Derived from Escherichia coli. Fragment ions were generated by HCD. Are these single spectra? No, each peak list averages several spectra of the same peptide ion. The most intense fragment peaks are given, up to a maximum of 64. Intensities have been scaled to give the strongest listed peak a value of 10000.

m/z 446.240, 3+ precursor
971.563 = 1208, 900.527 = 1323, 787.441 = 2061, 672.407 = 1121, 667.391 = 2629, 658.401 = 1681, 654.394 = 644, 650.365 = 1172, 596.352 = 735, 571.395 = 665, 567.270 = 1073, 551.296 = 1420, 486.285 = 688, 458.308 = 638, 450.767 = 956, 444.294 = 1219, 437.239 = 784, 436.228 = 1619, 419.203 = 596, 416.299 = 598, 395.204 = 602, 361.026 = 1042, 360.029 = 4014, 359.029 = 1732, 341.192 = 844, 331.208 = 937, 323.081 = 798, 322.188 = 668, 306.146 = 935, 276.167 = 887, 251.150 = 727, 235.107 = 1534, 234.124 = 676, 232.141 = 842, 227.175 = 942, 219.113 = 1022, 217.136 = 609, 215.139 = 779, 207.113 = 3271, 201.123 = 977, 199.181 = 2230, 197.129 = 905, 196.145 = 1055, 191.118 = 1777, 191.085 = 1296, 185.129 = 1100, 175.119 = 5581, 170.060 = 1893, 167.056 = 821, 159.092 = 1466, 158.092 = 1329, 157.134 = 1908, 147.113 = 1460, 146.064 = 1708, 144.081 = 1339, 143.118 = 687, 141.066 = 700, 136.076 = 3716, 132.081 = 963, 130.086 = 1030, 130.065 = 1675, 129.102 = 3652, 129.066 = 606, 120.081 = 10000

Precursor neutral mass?
Neutral mass = 3 × (m/z − 1.00728) = 1335.698 Da.

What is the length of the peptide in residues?
Peptide length = 11 residues.

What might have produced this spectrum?
MSFALENQLKR
Reliability: 99%

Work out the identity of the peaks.
imm. F = 120.081 | y1-NH3 = 158.092 | y1 = 175.119 | a2 = 191.085 | int. SFA = 306.146 | y3 = 416.299 | y7(2+) = 450.767 | y8(2+) = 486.285 | y5 = 658.401 | y6 = 787.441 | y7 = 900.527 | y8 = 971.563

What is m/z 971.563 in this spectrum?
The peak at m/z 971.563 is y8: the last 8 residues (ALENQLKR), charge 1+.

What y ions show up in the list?
y1, y3, y5, y6, y7 and y8.